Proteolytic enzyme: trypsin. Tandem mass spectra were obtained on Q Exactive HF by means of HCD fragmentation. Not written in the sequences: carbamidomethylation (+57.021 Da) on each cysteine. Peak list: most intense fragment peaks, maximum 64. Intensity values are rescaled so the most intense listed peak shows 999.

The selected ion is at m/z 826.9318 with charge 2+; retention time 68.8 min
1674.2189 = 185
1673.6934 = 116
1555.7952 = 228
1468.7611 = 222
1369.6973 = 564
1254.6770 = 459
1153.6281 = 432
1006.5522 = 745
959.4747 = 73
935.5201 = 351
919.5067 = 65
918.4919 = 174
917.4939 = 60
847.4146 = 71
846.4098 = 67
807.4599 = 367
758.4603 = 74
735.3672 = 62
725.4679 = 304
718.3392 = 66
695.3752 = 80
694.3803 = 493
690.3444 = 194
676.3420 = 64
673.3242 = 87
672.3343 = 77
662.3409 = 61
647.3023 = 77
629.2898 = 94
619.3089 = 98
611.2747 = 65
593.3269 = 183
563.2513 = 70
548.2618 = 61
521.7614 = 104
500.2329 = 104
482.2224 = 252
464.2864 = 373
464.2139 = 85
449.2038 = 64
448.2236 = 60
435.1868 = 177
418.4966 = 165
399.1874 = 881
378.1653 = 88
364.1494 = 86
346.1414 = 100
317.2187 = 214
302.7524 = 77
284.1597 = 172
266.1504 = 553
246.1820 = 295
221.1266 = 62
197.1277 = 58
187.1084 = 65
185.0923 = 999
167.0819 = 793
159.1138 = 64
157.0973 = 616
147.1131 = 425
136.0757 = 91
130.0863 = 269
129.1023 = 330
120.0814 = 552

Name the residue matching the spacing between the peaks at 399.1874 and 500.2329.
Between the peaks lies a gap of 101.0455, matching threonine (T), for which the residue mass is 101.0477.

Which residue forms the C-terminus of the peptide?
That is lysine (K).

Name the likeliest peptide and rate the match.
1) PSVDTFAQITEFAVK [0.99]

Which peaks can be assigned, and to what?
120.08 → F immonium
129.10 → y1-H2O+
130.09 → y1-NH3+
147.11 → y1+
157.10 → a2+
159.11 → internal SV-CO
167.08 → b2-H2O+
185.09 → b2+
187.11 → internal SV
246.18 → y2+
266.15 → b3-H2O+
284.16 → b3+
317.22 → y3+
346.14 → internal DTF-H2O
364.15 → internal DTF
378.17 → internal TEF
399.19 → b4+
435.19 → internal DTFA
449.20 → internal TEFA
464.29 → y4+
482.22 → b5-H2O+
500.23 → b5+
593.33 → y5+
619.31 → a6+
629.29 → b6-H2O+
647.30 → b6+
676.34 → y12-H2O++
690.34 → a7+
694.38 → y6+
718.34 → b7+
807.46 → y7+
846.41 → b8+
847.41 → b8+ 13C
917.49 → y8-H2O+
918.49 → y8-NH3+
935.52 → y8+
959.47 → b9+
1006.55 → y9+
1153.63 → y10+
1254.68 → y11+
1369.70 → y12+
1468.76 → y13+
1555.80 → y14+